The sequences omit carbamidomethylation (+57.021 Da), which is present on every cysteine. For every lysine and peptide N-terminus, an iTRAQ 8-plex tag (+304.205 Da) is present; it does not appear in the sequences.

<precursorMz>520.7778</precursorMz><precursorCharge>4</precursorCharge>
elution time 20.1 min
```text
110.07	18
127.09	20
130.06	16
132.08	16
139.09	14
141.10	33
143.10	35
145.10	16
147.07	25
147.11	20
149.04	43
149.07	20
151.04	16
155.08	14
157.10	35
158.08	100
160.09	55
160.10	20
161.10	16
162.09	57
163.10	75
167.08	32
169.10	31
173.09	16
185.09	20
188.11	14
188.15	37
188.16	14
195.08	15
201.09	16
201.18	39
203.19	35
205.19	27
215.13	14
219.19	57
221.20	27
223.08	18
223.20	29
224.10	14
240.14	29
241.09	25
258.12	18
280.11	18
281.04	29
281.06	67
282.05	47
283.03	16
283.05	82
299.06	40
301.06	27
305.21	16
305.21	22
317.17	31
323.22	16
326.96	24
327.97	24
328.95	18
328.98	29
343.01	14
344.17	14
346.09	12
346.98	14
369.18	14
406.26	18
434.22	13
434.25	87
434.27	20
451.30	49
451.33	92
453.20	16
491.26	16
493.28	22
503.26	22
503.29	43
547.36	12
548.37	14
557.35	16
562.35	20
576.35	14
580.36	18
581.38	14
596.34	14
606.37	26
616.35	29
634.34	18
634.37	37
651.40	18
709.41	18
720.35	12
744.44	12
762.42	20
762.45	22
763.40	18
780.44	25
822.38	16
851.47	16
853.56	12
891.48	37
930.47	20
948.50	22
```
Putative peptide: ESLQEGPSPAAEEK [confident]
Mods: only the fixed ones | Molecular formula: C75[13C]14H146N22[15N]2O32 | Mass error: -6.0 ppm | Explained intensity: 22% | Cleavages seen: 10 of 13 | Source protein: Bcl-2 Bcl-2 homology region 1-3 domain-containing protein (BCL2L13, A0ABI7YY40) | Taxon: Felis catus | Neutral mass: 2079.082 Da
Fragment annotation:
451.33,y1
580.36,y2
709.41,y3
780.44,y4
851.47,y5
434.25,b1
634.37,b3
762.42,b4
891.48,b5
948.50,b6
562.35,y2-18
763.40,y4-17
503.29,b2-18
616.35,b3-18
930.47,b6-18
406.26,a1
493.28,a2
606.37,a3
305.21,cleaved tag

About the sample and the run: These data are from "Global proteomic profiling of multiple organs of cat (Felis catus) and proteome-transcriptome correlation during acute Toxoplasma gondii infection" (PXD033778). The sample originates from Felis catus. Recorded for this sample: time: 7 days post-infection. The digest was prepared with trypsin. The experiment used TripleTOF 5600 as its mass spectrometer.